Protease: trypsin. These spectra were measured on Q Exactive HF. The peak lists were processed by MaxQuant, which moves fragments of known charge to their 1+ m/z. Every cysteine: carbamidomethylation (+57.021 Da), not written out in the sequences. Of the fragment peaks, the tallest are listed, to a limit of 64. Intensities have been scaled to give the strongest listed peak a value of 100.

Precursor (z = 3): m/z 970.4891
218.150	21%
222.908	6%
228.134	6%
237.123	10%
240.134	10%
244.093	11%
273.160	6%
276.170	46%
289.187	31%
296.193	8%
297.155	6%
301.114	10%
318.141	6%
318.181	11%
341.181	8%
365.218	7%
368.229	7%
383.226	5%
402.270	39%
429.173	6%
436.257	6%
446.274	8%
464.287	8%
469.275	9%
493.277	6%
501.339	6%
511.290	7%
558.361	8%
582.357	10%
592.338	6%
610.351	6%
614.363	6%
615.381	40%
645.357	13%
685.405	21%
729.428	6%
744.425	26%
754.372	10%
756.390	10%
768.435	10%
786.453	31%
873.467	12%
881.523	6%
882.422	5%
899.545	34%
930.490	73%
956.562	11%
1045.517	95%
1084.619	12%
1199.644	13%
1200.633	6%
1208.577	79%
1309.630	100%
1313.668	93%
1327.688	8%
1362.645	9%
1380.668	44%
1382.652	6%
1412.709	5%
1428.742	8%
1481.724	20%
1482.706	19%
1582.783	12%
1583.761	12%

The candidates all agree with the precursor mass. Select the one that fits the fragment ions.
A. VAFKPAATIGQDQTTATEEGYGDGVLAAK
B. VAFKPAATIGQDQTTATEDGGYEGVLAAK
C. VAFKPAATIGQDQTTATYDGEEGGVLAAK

The answer is C. b and y ions matched: 21 for A, 21 for B and 26 for C.

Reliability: almost certain, 99%
Assigned peaks:
m/z 218.15: y2+
m/z 240.13: internal PAA
m/z 244.09: internal QD
m/z 276.17: internal FK
m/z 289.19: y3+
m/z 301.11: internal GQD
m/z 318.18: b3+
m/z 341.18: internal PAAT
m/z 368.23: internal KPAA
m/z 402.27: y4+
m/z 429.17: internal GQDQ
m/z 446.27: b4+
m/z 501.34: y5+
m/z 511.29: internal PAATIG
m/z 558.36: y6+
m/z 614.36: b6+
m/z 615.38: y7+
m/z 685.41: b7+
m/z 744.43: y8+
m/z 756.39: b15-H2O++
m/z 768.44: b8-H2O+
m/z 786.45: b8+
m/z 873.47: y9+
m/z 881.52: b9-H2O+
m/z 899.55: b9+
m/z 930.49: y10+
m/z 956.56: b10+
m/z 1045.52: y11+
m/z 1084.62: b11+
m/z 1199.64: b12+
m/z 1208.58: y12+
m/z 1309.63: y13+
m/z 1327.69: b13+
m/z 1362.65: y14-H2O+
m/z 1380.67: y14+
m/z 1428.74: b14+
m/z 1481.72: y15+
m/z 1582.78: y16+